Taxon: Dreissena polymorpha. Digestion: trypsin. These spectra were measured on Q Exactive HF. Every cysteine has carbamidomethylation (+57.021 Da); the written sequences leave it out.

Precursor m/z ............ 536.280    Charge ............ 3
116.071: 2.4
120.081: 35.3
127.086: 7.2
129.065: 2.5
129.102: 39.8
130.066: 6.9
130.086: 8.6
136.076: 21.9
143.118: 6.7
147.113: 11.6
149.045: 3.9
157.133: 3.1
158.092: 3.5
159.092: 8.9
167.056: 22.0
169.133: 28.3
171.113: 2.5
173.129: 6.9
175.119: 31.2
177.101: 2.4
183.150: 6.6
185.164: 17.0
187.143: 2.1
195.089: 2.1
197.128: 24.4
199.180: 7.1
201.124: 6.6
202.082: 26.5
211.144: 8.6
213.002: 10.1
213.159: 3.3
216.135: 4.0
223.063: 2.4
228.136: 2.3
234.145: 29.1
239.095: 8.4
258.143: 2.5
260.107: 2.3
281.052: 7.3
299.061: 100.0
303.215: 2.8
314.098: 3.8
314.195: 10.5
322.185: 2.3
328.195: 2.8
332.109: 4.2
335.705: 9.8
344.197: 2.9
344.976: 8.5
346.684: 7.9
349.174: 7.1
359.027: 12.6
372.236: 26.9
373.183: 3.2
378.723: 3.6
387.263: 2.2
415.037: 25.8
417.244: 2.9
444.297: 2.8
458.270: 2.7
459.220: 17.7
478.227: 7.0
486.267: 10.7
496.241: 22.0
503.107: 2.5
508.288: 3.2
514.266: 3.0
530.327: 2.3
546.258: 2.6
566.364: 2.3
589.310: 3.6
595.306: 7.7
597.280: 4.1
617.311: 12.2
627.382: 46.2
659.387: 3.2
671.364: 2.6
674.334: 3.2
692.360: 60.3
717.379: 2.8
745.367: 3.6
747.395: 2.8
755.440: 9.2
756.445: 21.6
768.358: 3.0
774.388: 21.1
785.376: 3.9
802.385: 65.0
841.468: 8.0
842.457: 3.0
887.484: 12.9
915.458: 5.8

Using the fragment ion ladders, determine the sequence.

Precursor (3+) at m/z 536.280: neutral mass 1605.818 Da.

Take water plus a proton (19.018) as the start and read the y series from the C-terminus:
y1 147.113: +128.095 = K
y2 234.145: +87.032 = S
y3 349.174: +115.029 = D
y4 496.241: +147.067 = F
y5 595.306: +99.065 = V
y6 692.360: +97.054 = P
Gap from the last y ion to MH+: 914.47 = a gap (residues unknown)

From the N-terminus, the b series, with one proton (1.007) as its origin:
b? 373.183: +372.176 = tentatively W + W
b? 486.267: +113.084 = L/I
b? 617.311: +131.044 = M
b? 745.367: +128.056 = Q
b? 802.385: +57.018 = G

Given the precursor mass, the b ion at 802.385 and the y ion at 692.360 break bonds that are 113.09 apart: L/I

Putting the steps together: [gap 372.176]LMQGLPVFDSK. This is not a full sequence. Leu and Ile weigh the same, so both are written L.

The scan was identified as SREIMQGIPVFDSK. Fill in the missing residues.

The gap of 372.176 is SRE, calculated 372.176.
Peptide mass: 1605.818 Da (calculated).

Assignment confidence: almost certain, 99%
Annotated peaks: 147.113 (y1), 234.145 (y2), 349.174 (y3), 496.241 (y4), 595.306 (y5), 692.360 (y6), 346.684 (y6++), 373.183 (b3), 486.267 (b4), 617.311 (b5), 745.367 (b6), 802.385 (b7), 129.102 (y1-H2O), 130.086 (y1-NH3), 216.135 (y2-H2O), 478.227 (y4-H2O), 458.270 (a4), 589.310 (a5), 774.388 (a7), 344.197 (internal PVF), 459.220 (internal PVFD), 546.258 (internal PVFDS), 120.081 (F immonium)